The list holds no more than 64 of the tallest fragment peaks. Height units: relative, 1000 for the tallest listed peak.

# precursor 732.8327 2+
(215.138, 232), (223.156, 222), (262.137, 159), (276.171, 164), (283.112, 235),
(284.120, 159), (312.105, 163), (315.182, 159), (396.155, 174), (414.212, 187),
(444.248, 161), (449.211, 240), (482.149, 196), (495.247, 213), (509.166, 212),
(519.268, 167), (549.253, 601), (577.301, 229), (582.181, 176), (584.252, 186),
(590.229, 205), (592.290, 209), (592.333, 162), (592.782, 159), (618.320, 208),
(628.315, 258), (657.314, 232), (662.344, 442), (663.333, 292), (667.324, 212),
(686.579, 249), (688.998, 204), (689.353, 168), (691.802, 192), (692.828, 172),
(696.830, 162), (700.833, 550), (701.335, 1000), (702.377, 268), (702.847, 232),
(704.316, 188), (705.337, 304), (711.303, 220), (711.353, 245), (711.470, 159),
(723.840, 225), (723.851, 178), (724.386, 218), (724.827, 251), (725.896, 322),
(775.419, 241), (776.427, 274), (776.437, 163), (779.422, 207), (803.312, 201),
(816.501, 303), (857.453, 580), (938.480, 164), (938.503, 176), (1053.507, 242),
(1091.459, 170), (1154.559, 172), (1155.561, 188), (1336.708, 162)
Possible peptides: {"M[Oxidation]YTDYLITDADK": 0.99}
Theoretical neutral mass: 1463.6490 Da; Share of listed intensity explained: 21%; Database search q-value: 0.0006; Source protein: Phosphoenolpyruvate carboxykinase [GTP] (pckG, A0ABY6HWC6); Neutral mass: 1463.651 Da; Termini: one end was not made by the enzyme
Assignments: 262.14 (y2), 283.11 (a2), 509.17 (b4-H2O), 549.25 (y5), 662.34 (y6), 700.83 (parent-CH4SO++), 775.42 (y7), 938.48 (y8), 1053.51 (y9), 1154.56 (y10), 1155.56 (y10 M+1)

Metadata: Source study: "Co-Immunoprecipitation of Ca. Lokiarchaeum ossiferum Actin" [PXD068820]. The sample was obtained from Candidatus Lokiarchaeum ossiferum. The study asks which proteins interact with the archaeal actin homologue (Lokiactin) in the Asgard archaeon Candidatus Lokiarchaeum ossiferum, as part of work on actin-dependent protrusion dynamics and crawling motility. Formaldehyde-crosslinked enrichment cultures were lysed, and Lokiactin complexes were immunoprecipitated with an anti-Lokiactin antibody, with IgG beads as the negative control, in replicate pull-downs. Digestion enzyme: trypsin. The mass spectrometer was timsTOF HT.